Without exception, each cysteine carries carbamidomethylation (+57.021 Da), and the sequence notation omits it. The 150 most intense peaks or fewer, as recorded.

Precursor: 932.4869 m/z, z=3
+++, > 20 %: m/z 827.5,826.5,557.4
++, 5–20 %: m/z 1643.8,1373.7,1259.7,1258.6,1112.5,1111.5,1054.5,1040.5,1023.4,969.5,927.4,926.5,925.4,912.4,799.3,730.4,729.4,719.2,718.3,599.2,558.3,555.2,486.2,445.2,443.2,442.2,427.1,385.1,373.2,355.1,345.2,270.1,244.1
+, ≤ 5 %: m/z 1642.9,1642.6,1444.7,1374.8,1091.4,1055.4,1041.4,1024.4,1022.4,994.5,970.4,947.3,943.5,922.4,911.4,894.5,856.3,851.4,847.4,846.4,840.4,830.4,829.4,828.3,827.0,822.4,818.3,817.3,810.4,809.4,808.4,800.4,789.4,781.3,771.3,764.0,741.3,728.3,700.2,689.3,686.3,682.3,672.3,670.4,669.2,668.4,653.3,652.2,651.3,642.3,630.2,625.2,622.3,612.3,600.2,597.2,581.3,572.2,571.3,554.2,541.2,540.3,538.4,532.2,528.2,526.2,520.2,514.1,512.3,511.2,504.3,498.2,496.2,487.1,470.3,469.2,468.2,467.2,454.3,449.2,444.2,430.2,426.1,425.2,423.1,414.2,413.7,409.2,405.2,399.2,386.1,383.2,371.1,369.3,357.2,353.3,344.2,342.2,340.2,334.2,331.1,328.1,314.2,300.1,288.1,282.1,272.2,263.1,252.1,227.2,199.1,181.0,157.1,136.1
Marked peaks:
288.1,y2+ +LR
557.4,y5+ +LVG
672.3,y6+ +D
729.4,y7+ +G
826.5,y8+ +P
925.4,y9+ +V
1054.5,y10+ +E
1111.5,y11+ +G
1258.6,y12+ +F
1373.7,y13+ +D
1444.7,y14+ +A
1642.9,y16+ +PT
244.1,b2+ +DQ
373.2,b3+ +E
486.2,b4+ +I
599.2,b5+ +L
670.4,b6+ +A
799.3,b7+ +E
912.4,b8+ +L
969.5,b9+ +G
1040.5,b10+ +A
808.4,y8-H2O+
355.1,b3-H2O+
469.2,b4-NH3+
581.3,b5-H2O+
781.3,b7-H2O+
1023.4,b10-NH3+
487.1,b4+ 13C
558.3,y5+ 13C
730.4,y7+ 13C
800.4,b7+ 13C
926.5,y9+ 13C
970.4,b9+ 13C
1024.4,b10-NH3+ 13C
1041.4,b10+ 13C
1055.4,y10+ 13C
1112.5,y11+ 13C
1259.7,y12+ 13C
1374.8,y13+ 13C
Candidates: {"DQEILAELGAIPTADFGEVPGDLVGLR": 0.99}
Modified residues: none; Molecular formula: C124H199N31O42; Calculated mass: 2794.4389 Da; Mass error: -0.0 ppm; Source protein: OpcA protein (Tery_4316, Q10WR3); Protein's organism: Trichodesmium erythraeum; Measured neutral mass: 2794.439 Da; Stretches of unproven order: D1-Q2, P12-T13, L23-G25, L26-R27

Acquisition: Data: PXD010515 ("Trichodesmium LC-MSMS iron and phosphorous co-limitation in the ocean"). Sample source (organism): Trichodesmium erythraeum IMS101. Recorded for this sample: strain: IMS101. Peptides were produced with trypsin as the protease. Mass spectrometer used: Orbitrap Fusion. Fragment tolerance: 0.5 m/z.